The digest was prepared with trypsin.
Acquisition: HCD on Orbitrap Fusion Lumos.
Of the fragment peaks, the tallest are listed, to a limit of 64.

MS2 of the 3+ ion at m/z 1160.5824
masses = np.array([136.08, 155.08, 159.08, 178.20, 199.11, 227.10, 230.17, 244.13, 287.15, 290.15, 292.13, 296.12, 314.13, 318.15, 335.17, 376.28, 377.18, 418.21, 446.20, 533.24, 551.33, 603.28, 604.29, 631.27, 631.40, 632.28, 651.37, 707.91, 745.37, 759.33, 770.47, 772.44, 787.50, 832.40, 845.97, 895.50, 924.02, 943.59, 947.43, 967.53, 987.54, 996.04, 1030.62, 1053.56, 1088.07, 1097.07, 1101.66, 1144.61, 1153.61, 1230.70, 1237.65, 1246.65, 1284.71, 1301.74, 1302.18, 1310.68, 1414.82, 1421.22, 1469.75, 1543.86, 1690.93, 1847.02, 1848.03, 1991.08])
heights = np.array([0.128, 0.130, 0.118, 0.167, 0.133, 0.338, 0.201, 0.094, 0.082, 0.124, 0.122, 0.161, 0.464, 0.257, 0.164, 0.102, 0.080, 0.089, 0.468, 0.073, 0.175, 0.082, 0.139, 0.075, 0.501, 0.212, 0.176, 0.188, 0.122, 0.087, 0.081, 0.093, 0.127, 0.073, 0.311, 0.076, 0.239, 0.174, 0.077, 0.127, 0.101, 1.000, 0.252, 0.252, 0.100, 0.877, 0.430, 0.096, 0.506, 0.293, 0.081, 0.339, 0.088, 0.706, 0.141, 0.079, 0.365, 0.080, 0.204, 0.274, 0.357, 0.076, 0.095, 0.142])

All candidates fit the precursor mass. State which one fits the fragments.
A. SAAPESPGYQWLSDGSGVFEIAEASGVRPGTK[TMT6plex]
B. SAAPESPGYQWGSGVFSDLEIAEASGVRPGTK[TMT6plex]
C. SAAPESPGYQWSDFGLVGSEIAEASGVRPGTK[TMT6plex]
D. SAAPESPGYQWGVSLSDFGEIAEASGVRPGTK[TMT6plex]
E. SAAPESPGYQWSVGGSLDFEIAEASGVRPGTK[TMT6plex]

Selected: A, SAAPESPGYQWLSDGSGVFEIAEASGVRPGTK[TMT6plex].

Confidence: confident, 99%
Fragment ions: 996.04 is y18^2; 1097.07 is y20^2; 1301.74 is y11; 1153.61 is y21^2; 631.40 is y4; 446.20 is internal-PGYQ; 314.13 is internal-PES; 1101.66 is y9; 1414.82 is y12; 1690.93 is y14; 1246.65 is y22^2; 227.10 is internal-PE; 845.97 is y14^2; 1230.70 is y10; 1543.86 is y13; 318.15 is internal-PGY; 1053.56 is y19^2; 1030.62 is y8; 924.02 is y16^2; 632.28 is internal-PGYQW; 230.17 is intact tag; 707.91 is y12^2; 651.37 is y11^2; 551.33 is y9^2; 943.59 is y7; 296.12 is internal-PES-H2O; 1991.08 is y18; 1302.18 is y23-NH3^2; 199.11 is internal-PE-CO; 155.08 is internal-PG; 136.08 is Y immonium; 787.50 is y5; 967.53 is y17^2; 745.37 is internal-PGYQWL; 292.13 is internal-YQ; 159.08 is b2; 376.28 is y1; 1088.07 is y20-H2O^2; 1144.61 is y21-H2O^2; 1848.03 is y16+i; 244.13 is internal-SGV; 772.44 is y13^2; 1284.71 is y11-NH3; 1237.65 is y22-H2O^2; 770.47 is y5-NH3; 1310.68 is y23^2; 895.50 is y15^2; 1847.02 is y16; 631.27 is internal-PESPGY